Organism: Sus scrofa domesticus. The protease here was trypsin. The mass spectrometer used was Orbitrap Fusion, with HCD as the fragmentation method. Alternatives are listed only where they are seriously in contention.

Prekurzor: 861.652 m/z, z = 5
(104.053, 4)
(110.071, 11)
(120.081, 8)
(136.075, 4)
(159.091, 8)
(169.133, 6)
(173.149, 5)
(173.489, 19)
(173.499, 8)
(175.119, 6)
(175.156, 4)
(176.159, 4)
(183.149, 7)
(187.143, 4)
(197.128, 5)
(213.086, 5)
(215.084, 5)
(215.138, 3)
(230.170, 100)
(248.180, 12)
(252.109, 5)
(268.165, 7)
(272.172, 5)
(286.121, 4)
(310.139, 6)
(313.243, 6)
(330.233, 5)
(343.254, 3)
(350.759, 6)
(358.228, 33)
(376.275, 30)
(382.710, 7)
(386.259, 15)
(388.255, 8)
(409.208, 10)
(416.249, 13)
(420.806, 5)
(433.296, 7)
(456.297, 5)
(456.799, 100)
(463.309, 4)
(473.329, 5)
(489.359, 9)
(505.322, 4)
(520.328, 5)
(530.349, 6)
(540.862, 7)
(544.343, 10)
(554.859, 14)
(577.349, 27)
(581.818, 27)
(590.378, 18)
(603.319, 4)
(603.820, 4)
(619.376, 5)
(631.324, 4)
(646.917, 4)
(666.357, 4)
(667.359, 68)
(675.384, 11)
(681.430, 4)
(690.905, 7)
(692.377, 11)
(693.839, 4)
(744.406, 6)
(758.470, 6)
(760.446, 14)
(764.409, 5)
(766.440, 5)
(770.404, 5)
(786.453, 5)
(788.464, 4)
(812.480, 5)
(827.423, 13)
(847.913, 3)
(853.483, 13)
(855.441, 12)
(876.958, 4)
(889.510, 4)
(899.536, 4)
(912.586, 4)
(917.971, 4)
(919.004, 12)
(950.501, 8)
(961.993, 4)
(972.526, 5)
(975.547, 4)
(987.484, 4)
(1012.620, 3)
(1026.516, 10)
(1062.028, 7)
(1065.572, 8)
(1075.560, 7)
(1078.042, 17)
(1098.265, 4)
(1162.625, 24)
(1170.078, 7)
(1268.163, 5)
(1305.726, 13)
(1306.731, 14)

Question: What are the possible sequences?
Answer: [+229.1629]-QPPDPPVDVEVHNPTAEAMTIMWK[+229.1629]PPLYDGGSK[+229.1629]
Match probability: 0.99
Alternative assignments: -

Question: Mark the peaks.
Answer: 376.275 is y1 | 463.309 is y2 | 520.328 is y3 | 577.349 is y4 | 692.377 is y5 | 855.441 is y6 | 1065.572 is y8 | 1162.625 is y9 | 581.818 is y9^2+ | 760.446 is y10^2+ | 853.483 is y11^2+ | 919.004 is y12^2+ | 975.547 is y13^2+ | 358.228 is b1 | 667.359 is b4 | 764.409 is b5 | 1075.560 is b8 | 770.404 is b12^2+ | 827.423 is b13^2+ | 961.993 is b16^2+ | 1026.516 is b17^2+ | 1062.028 is b18^2+ | 330.233 is a1 | 310.139 is PPD internal | 409.208 is DPPV internal | 675.384 is MWK[+229.1629] internal | 788.464 is IMWK[+229.1629] internal | 104.053 is immonium M | 110.071 is immonium H | 136.075 is immonium Y | 159.091 is immonium W | 230.170 is intact tag
Probably mixed in: [+229.1629]-SGLGELILPENEPGSSIMPGK[+229.1629], charge 3, m/z 861.81; its peaks: 433.296 is y2 | 530.349 is y3 | 786.453 is b6 | 899.536 is b7 | 1012.620 is b8